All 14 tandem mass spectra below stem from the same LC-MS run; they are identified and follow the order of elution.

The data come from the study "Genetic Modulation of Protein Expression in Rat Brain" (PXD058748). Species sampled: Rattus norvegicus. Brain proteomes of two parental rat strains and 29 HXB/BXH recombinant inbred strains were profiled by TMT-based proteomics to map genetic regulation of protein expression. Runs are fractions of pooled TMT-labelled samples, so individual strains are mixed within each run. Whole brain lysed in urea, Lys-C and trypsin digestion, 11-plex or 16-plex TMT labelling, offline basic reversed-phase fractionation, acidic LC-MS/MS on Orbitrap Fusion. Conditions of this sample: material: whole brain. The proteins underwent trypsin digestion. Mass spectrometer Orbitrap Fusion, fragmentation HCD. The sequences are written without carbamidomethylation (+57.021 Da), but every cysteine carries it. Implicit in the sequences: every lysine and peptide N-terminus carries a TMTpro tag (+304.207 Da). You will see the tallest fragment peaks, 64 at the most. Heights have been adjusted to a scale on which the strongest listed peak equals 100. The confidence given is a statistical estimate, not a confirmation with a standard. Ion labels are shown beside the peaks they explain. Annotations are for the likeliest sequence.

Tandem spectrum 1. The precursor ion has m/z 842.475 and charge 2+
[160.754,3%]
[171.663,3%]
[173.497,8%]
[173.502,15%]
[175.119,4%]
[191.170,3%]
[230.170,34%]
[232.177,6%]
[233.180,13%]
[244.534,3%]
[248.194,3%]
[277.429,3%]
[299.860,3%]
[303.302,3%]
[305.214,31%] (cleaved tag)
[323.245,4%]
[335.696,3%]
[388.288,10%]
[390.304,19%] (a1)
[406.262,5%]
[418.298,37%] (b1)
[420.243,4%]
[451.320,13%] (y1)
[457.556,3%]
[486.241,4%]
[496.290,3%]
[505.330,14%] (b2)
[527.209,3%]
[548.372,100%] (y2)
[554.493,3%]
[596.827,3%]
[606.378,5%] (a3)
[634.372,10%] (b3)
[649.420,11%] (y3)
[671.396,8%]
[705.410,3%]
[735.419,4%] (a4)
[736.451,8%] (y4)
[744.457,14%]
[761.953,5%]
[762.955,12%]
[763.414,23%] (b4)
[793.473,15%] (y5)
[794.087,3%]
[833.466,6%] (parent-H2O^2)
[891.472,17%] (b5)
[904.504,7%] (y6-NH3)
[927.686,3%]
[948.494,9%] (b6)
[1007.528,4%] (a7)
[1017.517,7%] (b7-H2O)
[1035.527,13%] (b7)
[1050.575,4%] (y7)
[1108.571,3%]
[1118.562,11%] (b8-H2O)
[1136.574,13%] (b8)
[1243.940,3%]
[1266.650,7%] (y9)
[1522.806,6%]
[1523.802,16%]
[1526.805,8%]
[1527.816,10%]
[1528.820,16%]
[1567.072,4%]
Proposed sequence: LSEEQGSTPK (high)
Molecular formula: C60[13C]14H124N14[15N]4O25; Theoretical neutral mass: 1682.9336 Da; Measured neutral mass: 1682.935 Da

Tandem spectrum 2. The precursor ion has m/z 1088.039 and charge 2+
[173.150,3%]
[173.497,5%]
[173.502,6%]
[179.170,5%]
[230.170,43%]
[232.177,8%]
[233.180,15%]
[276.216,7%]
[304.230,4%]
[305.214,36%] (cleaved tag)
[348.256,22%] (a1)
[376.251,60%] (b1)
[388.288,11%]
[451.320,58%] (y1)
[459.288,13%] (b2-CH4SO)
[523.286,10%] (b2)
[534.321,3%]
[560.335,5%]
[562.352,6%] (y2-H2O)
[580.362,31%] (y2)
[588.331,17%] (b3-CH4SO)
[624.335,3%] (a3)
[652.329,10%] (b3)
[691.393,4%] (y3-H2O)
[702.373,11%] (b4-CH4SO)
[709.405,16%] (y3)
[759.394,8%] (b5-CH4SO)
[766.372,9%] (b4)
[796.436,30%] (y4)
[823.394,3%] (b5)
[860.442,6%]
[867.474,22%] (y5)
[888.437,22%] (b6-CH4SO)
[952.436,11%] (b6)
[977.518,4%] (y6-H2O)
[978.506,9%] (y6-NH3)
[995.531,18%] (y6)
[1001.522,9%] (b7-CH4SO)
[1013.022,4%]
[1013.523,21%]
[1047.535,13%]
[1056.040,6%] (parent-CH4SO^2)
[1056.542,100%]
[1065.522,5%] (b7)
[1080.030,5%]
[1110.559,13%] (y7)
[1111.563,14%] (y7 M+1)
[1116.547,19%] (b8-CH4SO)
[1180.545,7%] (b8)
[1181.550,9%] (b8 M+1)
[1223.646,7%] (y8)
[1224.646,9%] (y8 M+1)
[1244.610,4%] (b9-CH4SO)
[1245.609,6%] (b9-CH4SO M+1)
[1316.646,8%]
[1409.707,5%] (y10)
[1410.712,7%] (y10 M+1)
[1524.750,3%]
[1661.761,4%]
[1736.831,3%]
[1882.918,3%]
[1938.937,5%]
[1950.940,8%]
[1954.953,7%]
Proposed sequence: AM(+15.99)ENGEIDQASEEK (high)
Molecular formula: C77[13C]14H149N19[15N]4O35S; Theoretical neutral mass: 2174.0658 Da; Measured neutral mass: 2174.063 Da

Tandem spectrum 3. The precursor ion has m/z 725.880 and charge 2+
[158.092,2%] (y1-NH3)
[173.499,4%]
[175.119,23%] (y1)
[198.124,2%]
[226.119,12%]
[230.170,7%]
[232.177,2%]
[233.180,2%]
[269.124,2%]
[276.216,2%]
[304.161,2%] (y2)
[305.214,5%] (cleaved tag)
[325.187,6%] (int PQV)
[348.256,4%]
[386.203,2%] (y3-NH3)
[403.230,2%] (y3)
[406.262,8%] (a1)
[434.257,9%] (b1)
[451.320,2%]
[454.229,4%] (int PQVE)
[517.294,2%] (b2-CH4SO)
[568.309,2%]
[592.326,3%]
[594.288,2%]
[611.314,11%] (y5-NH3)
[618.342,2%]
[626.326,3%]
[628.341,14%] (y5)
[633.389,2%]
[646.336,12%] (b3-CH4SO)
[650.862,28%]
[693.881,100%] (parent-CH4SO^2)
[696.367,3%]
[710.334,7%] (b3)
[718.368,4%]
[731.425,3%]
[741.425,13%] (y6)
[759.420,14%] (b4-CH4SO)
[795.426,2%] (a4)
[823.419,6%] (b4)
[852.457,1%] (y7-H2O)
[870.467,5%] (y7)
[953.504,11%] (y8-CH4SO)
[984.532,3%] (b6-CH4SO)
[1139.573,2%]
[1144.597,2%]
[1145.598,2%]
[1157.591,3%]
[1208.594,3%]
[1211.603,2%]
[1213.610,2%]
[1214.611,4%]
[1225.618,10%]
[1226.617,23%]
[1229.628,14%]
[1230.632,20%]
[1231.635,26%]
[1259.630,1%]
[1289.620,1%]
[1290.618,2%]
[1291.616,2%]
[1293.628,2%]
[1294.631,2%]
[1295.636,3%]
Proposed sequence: EM(+15.99)EIPQVER (high)
Molecular formula: C55[13C]7H104N14[15N]2O21S; Theoretical neutral mass: 1449.7458 Da; Measured neutral mass: 1449.745 Da

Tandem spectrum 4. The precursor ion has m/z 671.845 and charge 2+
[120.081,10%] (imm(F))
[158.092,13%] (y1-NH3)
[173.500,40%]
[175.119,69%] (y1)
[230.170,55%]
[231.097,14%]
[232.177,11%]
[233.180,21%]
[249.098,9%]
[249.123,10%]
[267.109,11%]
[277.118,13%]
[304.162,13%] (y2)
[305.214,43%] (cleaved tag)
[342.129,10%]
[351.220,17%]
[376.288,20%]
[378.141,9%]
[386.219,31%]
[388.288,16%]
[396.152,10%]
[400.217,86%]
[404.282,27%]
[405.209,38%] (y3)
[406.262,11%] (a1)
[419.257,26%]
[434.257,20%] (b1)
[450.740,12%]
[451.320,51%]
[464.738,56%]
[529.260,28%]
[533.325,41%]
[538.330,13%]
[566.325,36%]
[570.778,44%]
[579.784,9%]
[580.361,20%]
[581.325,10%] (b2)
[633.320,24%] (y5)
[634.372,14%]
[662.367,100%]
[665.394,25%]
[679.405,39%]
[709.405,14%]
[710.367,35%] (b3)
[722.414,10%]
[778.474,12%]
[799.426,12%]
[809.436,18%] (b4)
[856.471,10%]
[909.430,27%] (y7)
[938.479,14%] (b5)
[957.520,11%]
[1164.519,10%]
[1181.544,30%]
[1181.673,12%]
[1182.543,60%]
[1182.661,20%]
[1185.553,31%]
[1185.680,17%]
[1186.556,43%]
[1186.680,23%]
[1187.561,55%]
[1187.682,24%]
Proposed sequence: EFEVETER (high)
Molecular formula: C52[13C]7H92N12[15N]2O21; Theoretical neutral mass: 1341.6737 Da; Measured neutral mass: 1341.675 Da

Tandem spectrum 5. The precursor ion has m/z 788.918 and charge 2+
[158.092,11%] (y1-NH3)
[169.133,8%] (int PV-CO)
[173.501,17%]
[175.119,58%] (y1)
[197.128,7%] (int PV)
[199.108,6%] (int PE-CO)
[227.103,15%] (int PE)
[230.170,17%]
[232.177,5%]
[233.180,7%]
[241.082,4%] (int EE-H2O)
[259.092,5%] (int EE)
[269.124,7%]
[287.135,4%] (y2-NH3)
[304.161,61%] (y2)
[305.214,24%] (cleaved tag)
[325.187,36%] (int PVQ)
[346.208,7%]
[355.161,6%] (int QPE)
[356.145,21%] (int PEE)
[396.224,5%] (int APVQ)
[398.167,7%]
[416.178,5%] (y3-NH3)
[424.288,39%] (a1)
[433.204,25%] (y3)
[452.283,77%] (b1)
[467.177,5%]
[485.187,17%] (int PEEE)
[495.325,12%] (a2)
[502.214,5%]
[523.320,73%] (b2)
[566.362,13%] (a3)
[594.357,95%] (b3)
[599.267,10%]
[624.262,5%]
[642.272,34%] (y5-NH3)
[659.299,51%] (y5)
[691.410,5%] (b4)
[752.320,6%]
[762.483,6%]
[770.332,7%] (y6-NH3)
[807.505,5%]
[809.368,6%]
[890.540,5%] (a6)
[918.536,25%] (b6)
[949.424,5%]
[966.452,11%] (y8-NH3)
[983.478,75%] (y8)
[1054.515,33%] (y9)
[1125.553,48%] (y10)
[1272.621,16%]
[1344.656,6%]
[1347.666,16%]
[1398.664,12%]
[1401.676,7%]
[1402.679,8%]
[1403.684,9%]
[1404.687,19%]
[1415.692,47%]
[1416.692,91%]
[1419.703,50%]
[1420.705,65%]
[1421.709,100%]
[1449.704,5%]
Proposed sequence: FAAPVQPEEER (high)
Molecular formula: C64[13C]7H110N16[15N]2O22; Theoretical neutral mass: 1575.8218 Da; Measured neutral mass: 1575.821 Da

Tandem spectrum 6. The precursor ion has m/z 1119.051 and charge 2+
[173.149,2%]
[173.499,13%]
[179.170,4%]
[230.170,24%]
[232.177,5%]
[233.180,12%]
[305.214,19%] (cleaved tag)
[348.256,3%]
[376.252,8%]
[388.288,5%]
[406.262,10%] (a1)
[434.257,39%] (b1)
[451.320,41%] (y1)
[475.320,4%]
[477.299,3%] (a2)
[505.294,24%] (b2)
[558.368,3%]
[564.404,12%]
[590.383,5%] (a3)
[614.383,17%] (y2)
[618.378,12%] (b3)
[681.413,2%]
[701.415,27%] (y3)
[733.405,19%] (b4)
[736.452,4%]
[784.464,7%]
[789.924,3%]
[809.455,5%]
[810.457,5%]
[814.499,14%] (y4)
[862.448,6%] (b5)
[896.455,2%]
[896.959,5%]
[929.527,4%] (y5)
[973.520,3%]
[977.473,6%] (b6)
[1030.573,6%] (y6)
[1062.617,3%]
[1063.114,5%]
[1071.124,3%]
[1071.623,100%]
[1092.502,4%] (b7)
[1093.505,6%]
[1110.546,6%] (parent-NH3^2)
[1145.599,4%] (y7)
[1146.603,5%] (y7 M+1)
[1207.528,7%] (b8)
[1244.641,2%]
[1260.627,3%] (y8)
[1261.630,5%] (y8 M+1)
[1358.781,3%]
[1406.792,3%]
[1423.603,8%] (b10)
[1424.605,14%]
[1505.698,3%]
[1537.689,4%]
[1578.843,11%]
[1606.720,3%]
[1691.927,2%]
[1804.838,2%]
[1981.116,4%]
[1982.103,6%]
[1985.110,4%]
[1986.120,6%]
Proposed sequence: EALDEDDDTDISYK (high)
Molecular formula: C83[13C]14H151N17[15N]4O38; Theoretical neutral mass: 2236.0880 Da; Measured neutral mass: 2236.087 Da

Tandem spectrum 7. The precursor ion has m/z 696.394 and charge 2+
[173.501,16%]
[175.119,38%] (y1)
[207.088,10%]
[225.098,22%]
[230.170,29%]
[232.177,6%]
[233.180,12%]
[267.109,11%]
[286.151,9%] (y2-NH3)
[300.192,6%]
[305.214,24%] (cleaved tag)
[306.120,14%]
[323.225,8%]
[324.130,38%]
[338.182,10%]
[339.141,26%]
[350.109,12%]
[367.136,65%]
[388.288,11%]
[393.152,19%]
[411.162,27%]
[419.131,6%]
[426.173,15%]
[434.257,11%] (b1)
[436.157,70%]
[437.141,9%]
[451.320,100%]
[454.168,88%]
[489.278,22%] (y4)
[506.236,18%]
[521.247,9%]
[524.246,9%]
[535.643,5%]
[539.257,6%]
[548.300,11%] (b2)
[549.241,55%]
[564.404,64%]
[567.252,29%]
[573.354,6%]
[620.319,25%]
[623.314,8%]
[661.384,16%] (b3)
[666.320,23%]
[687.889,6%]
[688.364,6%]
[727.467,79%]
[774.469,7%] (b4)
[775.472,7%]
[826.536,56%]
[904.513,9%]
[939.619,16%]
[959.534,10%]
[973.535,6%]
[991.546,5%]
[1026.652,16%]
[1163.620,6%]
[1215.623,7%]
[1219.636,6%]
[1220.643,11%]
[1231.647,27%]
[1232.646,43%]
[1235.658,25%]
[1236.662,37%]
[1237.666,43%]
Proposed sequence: ENLLESVQR (fairly high)
Molecular formula: C53[13C]7H103N15[15N]2O20; Theoretical neutral mass: 1390.7741 Da; Measured neutral mass: 1390.773 Da

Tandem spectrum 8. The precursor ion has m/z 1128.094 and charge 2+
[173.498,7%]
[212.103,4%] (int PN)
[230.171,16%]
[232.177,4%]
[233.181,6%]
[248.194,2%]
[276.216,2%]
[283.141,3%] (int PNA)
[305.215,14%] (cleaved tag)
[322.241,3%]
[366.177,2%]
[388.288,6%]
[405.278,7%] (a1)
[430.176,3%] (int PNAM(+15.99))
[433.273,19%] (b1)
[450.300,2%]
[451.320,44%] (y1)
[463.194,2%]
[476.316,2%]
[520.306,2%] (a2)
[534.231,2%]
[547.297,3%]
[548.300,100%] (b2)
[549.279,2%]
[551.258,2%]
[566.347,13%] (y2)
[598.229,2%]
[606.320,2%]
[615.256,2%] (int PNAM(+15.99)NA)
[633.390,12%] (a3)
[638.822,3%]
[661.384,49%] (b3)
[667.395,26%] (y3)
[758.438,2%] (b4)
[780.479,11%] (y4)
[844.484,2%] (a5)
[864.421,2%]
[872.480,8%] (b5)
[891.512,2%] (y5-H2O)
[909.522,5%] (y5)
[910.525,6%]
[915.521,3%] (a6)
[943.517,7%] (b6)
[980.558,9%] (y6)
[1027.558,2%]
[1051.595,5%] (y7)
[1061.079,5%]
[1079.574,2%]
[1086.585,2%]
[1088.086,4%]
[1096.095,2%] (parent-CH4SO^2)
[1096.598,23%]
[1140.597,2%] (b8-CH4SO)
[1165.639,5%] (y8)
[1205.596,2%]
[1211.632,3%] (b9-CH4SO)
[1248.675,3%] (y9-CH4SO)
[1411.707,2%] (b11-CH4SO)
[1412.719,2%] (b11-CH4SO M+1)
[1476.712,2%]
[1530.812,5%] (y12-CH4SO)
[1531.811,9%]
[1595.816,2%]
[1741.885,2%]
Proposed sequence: QDLPNAM(+15.99)NAAEITDK (high)
Molecular formula: C83[13C]14H161N21[15N]4O33S; Theoretical neutral mass: 2254.1760 Da; Measured neutral mass: 2254.173 Da

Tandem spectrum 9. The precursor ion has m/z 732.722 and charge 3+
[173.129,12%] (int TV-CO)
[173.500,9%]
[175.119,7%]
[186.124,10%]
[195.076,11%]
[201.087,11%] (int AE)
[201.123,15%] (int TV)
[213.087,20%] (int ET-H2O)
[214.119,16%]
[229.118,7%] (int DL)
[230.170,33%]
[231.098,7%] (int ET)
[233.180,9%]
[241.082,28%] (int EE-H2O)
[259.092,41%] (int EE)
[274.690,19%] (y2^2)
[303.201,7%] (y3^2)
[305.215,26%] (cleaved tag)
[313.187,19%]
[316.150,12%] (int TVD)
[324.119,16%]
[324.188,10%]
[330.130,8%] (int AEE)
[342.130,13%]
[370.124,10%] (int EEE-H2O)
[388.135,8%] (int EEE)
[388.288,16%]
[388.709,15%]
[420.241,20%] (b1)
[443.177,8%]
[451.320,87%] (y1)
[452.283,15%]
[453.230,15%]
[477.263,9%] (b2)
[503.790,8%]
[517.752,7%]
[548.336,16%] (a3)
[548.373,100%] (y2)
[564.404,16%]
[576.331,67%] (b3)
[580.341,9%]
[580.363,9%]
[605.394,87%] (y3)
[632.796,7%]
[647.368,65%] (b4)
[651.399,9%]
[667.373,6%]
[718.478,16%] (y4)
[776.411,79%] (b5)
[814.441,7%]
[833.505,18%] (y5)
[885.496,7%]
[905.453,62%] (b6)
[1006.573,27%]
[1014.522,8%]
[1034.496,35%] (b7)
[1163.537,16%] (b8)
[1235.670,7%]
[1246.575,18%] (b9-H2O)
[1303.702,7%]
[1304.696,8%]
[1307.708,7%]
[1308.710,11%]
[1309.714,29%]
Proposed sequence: DGVAEEEETVDLGPK (high)
Molecular formula: C82[13C]14H156N18[15N]4O35; Theoretical neutral mass: 2195.1455 Da; Measured neutral mass: 2195.144 Da

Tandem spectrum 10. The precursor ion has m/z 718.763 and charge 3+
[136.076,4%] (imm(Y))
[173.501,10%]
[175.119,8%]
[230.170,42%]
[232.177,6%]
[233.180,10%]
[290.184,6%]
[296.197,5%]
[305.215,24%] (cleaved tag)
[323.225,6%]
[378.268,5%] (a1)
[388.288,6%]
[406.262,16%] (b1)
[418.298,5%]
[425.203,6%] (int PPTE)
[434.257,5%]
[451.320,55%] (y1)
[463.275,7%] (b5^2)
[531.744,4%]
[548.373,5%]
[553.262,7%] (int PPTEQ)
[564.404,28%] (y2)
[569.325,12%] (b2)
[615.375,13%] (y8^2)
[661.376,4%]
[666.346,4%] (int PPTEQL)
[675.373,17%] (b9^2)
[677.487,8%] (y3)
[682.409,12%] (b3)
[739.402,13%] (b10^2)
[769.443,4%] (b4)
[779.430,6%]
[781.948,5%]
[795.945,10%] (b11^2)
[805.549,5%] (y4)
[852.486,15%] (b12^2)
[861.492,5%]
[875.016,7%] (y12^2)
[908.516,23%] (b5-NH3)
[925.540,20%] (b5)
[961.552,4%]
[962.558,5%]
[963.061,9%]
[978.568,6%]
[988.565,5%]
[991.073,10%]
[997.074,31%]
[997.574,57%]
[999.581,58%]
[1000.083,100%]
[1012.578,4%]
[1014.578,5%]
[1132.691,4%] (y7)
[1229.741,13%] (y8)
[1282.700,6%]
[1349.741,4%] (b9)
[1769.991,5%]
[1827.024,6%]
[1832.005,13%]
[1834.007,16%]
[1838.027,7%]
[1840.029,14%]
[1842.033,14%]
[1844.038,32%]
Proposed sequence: TYLSRPPTEQLLK (high)
Molecular formula: C86[13C]14H166N20[15N]4O27; Theoretical neutral mass: 2153.2705 Da; Measured neutral mass: 2153.267 Da

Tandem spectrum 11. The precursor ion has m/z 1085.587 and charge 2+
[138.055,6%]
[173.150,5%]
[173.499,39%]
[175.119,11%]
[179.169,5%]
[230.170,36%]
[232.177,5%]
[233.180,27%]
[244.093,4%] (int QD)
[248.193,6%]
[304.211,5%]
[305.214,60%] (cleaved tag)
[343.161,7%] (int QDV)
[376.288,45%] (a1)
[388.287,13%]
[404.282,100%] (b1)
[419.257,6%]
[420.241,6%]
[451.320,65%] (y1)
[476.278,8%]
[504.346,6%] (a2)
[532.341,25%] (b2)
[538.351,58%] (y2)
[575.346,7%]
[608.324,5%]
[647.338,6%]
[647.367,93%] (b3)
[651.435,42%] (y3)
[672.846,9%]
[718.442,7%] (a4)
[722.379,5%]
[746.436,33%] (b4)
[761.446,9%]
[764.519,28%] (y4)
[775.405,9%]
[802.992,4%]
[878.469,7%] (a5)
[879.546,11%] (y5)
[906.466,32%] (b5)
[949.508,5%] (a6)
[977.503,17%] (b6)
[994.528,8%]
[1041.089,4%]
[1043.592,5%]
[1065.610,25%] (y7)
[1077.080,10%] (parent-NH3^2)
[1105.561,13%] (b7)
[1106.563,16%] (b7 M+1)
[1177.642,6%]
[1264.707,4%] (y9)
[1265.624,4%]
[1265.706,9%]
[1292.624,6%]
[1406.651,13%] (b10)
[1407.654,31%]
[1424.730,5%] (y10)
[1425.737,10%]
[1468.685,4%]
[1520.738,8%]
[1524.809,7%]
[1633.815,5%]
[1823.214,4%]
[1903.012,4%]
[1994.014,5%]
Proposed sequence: VQDVCAQGEDILSK (high)
Molecular formula: C80[13C]14H158N20[15N]4O31S; Theoretical neutral mass: 2169.1597 Da; Measured neutral mass: 2169.159 Da

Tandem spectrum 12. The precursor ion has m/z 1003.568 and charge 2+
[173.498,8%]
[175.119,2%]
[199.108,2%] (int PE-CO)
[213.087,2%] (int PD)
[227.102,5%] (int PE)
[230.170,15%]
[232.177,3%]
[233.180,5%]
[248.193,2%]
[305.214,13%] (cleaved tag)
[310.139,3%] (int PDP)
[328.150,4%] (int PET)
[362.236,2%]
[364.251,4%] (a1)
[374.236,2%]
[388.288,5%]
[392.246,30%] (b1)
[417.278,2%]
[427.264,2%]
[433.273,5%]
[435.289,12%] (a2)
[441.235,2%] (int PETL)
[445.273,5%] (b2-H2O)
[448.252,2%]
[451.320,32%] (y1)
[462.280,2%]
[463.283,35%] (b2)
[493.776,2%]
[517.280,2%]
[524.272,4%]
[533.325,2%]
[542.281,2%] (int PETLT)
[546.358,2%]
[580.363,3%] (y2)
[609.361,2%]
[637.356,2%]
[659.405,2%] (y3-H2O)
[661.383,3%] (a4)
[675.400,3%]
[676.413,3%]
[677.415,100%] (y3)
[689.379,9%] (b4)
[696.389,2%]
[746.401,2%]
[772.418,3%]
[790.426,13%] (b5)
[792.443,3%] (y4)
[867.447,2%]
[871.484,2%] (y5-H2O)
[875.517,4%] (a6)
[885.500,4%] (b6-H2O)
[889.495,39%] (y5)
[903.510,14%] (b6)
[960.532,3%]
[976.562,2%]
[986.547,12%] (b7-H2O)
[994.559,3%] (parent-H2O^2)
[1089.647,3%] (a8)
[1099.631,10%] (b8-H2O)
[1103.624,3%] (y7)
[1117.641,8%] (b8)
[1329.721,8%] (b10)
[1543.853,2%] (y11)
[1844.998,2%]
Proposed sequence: SAPETLTLPDPEK (high)
Molecular formula: C77[13C]14H150N16[15N]4O29; Theoretical neutral mass: 2005.1229 Da; Measured neutral mass: 2005.121 Da

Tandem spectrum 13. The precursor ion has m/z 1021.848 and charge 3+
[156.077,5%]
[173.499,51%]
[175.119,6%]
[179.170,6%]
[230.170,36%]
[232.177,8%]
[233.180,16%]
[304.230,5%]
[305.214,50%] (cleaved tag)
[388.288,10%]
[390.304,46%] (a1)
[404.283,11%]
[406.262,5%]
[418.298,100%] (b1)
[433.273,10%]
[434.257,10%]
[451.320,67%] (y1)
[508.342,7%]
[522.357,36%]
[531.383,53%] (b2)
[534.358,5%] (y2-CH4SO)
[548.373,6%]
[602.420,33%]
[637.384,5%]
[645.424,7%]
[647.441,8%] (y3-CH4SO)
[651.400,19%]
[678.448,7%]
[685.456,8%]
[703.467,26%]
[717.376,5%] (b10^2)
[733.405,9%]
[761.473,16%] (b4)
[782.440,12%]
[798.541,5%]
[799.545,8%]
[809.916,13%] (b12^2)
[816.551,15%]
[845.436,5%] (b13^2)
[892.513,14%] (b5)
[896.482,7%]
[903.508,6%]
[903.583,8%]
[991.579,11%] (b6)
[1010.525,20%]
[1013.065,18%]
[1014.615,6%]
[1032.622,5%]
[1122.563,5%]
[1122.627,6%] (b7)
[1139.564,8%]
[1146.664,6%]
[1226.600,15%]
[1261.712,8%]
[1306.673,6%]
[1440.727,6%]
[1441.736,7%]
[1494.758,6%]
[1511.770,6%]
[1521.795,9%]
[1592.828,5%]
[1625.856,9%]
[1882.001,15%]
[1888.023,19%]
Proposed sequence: LLTEMVMSHSQGAASSSSEDLM(+15.99)K (fairly high)
Molecular formula: C115[13C]14H217N29[15N]4O45S3; Theoretical neutral mass: 3062.5220 Da; Measured neutral mass: 3062.522 Da
Looks chimeric with: ILATLSENNMEAK, 2+, precursor 1021.57. Ions: y2 522.357, b3 602.420, y3 651.400, b4 703.467, y4 782.440, b5 816.551, y5 896.482, b6 903.583, y6 1010.525, b7 1032.622, y7 1139.564, b8 1146.664, y8 1226.600, y10 1440.727, y11 1511.770

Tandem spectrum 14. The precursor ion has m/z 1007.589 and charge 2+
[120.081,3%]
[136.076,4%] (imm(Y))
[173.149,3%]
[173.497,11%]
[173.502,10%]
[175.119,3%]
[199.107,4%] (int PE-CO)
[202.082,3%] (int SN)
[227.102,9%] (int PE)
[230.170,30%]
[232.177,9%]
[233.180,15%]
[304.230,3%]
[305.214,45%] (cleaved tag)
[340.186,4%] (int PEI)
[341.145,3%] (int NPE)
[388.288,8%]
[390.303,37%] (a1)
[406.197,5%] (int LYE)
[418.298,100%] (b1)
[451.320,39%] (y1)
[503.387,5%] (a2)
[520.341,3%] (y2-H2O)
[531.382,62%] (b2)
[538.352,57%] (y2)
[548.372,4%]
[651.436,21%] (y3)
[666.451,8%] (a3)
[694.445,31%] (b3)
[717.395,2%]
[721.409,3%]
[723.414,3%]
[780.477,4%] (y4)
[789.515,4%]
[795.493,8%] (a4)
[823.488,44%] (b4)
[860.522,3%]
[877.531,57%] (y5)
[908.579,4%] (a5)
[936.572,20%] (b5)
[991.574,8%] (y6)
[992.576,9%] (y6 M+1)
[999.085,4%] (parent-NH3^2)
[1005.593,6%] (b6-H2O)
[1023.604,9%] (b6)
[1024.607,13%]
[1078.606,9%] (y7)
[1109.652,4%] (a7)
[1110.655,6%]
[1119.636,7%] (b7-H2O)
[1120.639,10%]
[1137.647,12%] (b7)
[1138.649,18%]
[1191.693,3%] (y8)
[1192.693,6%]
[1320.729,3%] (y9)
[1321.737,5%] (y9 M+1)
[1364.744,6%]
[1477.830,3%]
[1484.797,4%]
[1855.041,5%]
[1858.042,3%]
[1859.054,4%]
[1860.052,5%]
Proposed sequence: LLYELSNPEISK (high)
Molecular formula: C80[13C]14H154N16[15N]4O27; Theoretical neutral mass: 2013.1643 Da; Measured neutral mass: 2013.163 Da